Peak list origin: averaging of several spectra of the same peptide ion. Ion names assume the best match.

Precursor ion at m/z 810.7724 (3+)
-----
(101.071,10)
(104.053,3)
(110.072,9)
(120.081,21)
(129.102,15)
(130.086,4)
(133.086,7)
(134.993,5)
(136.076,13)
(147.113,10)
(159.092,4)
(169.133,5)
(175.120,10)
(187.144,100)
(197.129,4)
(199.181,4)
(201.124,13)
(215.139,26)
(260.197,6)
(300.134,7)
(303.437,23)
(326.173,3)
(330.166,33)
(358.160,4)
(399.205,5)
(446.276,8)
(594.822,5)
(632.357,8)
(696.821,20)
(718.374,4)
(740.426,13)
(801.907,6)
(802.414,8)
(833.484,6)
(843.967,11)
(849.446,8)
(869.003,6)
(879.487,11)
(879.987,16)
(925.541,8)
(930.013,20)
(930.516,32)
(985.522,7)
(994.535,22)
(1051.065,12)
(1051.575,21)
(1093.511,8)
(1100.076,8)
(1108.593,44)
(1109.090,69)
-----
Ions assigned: 147.113 (y1), 260.197 (y2), 446.276 (y3), 632.357 (y4), 843.967 (y14^2), 879.487 (y15^2), 930.013 (y16^2), 994.535 (y17^2), 1108.593 (y19^2), 215.139 (b2), 330.166 (b3), 129.102 (y1-H2O), 130.086 (y1-NH3), 985.522 (y17-H2O^2), 1100.076 (y19-NH3^2), 197.129 (b2-H2O), 187.144 (a2), 358.160 (int(DLE)), 159.092 (imm W), 879.987 (y15^2 M+1), 930.516 (y16^2 M+1), 1109.090 (y19^2 M+1)
ID: TIDLETAGGVIDRDTIKWWLK
Match confidence: very strong
Mods: none
Intensity explained: 64%
Backbone bonds with an ion: 10 of 20

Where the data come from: The sample was prepared from Escherichia coli. Which fragmentation method? HCD.